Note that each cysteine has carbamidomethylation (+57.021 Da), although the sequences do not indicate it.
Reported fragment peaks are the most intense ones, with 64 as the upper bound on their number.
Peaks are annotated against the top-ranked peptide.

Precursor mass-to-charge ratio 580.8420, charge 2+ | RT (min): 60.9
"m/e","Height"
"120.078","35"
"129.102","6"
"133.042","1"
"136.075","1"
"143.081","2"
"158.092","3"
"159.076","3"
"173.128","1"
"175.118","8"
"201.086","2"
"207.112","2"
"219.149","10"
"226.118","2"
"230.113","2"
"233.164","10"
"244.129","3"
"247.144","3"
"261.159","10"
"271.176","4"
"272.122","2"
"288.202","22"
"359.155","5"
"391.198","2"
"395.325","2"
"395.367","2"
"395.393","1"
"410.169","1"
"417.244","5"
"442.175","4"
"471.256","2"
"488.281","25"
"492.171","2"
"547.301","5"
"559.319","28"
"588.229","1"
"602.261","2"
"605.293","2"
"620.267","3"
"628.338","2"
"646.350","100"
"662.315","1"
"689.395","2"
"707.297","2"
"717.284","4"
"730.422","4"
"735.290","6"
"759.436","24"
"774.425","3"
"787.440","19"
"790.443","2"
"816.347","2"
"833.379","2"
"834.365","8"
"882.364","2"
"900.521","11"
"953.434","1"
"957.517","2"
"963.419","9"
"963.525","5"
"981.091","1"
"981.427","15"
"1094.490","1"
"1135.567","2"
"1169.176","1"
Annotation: y1 +R 175.118 | y8 730.422 | y9 +G 787.440 | y10 +I 900.521 | b2 +FL 261.159 | b5 +IGG 488.281 | b7 +GT 646.350 | y1-NH3 158.092 | b7-H2O 628.338 | a2 233.164 | internal-GT 159.076 | F immonium 120.078
Assignment: FLIGGGTGLIGR
Certainty: almost certain
Chemical formula: C53H89N15O14; Calculated mass: 1159.6713 Da; Precursor error: -1.6 ppm; Intensity explained: 51%; Bond coverage: 6 of 11; Neutral mass: 1159.669 Da

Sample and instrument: Sample species: Schistosoma mansoni. Sample conditions: material: esophageal fragment of adult worm; time: adult, 45 days after mouse infection. Enzyme used for proteolysis: trypsin. Recorded on Q Exactive HF.